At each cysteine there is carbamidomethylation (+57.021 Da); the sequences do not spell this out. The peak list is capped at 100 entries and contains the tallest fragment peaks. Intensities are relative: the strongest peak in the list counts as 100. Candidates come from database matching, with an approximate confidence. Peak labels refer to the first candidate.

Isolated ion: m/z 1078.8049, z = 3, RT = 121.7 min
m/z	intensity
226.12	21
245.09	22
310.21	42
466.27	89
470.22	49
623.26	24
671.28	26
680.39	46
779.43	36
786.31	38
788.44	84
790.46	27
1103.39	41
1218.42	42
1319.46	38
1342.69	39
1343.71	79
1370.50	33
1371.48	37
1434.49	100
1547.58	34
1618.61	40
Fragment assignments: 671.28 (y5) | 786.31 (y6 +D) | 1103.39 (y9 +SDD) | 1218.42 (y10 +D) | 1319.46 (y11 +T) | 1434.49 (y12 +D) | 1547.58 (y13 +L) | 1618.61 (y14 +A) | 623.26 (b6) | 310.21 (int PLV) | 470.22 (int PDEK)
Peptide: GYSSLDQSPDEKPLVALDTDSDDDFDM[+15.9949]SR (confidence 0.90)
PTMs: oxidation on M27 | Formula: C134H204N34O57S | Theoretical neutral mass: 3233.3830 Da | Mass error: +3.0 ppm | Matched intensity: 48% | Cleavages seen: 9 of 28

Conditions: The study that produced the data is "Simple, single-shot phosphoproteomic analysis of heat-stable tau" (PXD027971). The study covers Macaca mulatta and Rattus norvegicus. Recorded for this sample: material: dorsolateral prefrontal cortex; time: 15.5 years of age; age group: young; extract: heat-stable fraction, total lysate (unenriched). Digestion of the proteins employed trypsin. Mass spectrometer: Q Exactive.